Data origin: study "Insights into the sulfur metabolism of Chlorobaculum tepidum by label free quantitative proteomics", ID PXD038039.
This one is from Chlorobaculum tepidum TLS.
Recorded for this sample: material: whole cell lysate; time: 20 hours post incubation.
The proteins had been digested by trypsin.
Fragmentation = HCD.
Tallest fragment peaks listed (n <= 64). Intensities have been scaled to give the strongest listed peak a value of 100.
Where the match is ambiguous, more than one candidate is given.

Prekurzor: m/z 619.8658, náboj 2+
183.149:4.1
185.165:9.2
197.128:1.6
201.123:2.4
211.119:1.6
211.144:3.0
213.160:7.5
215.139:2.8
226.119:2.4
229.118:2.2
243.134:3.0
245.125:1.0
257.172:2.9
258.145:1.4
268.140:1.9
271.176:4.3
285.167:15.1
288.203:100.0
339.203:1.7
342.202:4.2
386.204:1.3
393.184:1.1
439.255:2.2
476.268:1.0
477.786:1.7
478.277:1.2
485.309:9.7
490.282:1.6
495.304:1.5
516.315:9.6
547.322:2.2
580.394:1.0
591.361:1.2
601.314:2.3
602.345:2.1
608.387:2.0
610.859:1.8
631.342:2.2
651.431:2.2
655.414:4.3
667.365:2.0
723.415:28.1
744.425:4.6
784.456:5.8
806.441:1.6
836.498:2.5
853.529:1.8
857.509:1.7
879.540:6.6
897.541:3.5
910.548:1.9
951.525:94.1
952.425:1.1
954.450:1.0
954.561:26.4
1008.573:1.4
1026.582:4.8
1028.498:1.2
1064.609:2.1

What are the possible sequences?
GARPILDLDLR - 99%

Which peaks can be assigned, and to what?
288.203: y2 | 951.525: b9 | 723.415: b7 | 954.561: y8 | 285.167: b3 | 516.315: y4 | 744.425: y6 | 271.176: y2-NH3 | 342.202: ILD internal | 183.149: PI-CO internal | 211.144: PI internal | 257.172: a3 | 836.498: b8 | 201.123: LD-CO internal | 547.322: y9-NH3++ | 631.342: y5 | 229.118: LD internal | 439.255: PILD internal | 1064.609: b10 | 608.387: b6 | 667.365: PILDLD internal | 268.140: b3-NH3 | 610.859: precursor-H2O++ | 857.509: y7 | 477.786: y8++ | 495.304: b5 | 386.204: y3-NH3 | 478.277: b5-NH3 | 580.394: a6 | 476.268: b9++

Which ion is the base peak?
m/z 288.203: y2, the last 2 residues (LR), charge 1+.

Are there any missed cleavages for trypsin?
No site was missed.

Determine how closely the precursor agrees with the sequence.
Theoretical m/z 619.8644; mass error +2.2 ppm.